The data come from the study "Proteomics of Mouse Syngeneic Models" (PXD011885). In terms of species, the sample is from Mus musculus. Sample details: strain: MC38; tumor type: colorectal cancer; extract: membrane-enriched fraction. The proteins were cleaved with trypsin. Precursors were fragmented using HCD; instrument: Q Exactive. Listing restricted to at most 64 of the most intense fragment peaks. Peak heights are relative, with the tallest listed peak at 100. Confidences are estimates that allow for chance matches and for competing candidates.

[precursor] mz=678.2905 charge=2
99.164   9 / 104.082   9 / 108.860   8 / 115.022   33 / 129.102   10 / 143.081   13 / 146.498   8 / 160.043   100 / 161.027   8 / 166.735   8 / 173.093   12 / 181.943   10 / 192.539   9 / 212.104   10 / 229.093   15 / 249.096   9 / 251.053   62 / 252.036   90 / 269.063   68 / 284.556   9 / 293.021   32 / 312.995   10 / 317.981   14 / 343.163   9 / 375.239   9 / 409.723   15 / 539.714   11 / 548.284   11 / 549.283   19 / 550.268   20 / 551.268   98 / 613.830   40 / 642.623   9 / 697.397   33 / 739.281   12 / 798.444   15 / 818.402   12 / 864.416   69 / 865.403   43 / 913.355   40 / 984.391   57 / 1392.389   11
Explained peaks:
y1-H2O 129.102
b2 143.081
y6 739.281
y8 913.355
y9 984.391
What it could be:
1) AATQASSTESC(cam)DK | 90%
Chemical formula: C51H86N16O25S; Intensity explained: 12%; Cleavages seen: 4 of 12; From protein: Lamina-associated polypeptide 2, isoforms alpha/zeta (Tmpo, Q61033); Organism: Mus musculus; Precursor neutral mass: 1354.566 Da; Order taken from the database: T3-Q4, T8-K13